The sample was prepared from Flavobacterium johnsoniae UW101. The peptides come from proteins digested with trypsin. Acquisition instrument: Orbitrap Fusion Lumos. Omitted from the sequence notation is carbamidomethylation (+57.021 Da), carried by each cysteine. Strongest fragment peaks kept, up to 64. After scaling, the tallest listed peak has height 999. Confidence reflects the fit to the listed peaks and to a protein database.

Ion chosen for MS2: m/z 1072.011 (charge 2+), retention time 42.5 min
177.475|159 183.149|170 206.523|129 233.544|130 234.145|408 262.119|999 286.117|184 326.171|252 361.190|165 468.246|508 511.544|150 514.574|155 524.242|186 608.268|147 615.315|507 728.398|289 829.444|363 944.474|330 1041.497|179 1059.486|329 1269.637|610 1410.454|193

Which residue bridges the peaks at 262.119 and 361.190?
Subtraction gives 99.071, which matches the residue mass of valine (V) (99.068).

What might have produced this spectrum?
  FNVNGNNNPIDN[+0.9840]TIFSFSK: 0.99

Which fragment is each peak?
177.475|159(none) 183.149|170(none) 206.523|129(none) 233.544|130(none) 234.145|408(y2) 262.119|999(b2) 286.117|184(internal NGN) 326.171|252(internal PID) 361.190|165(b3) 468.246|508(y4) 511.544|150(none) 514.574|155(none) 524.242|186(none) 608.268|147(none) 615.315|507(y5) 728.398|289(y6) 829.444|363(y7) 944.474|330(y8) 1041.497|179(y9-H2O) 1059.486|329(none) 1269.637|610(y11) 1410.454|193(none)